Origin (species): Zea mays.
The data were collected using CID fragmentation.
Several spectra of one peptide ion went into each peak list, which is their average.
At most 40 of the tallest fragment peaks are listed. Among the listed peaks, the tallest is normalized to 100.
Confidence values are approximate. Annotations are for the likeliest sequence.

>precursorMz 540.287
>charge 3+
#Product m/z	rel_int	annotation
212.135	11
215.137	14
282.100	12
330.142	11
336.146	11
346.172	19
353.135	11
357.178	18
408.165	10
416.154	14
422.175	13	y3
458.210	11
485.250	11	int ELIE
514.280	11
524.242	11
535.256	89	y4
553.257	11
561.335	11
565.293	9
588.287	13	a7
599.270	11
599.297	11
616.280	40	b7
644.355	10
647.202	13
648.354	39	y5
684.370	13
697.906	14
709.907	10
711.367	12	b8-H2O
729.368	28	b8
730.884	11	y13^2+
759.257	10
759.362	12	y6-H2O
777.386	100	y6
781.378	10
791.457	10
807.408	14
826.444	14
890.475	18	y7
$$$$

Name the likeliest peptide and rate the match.
  ASAGSLELIELLSC[+57.0215]R: 99%

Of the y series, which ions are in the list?
y3, y4, y5, y6, y7 and y13.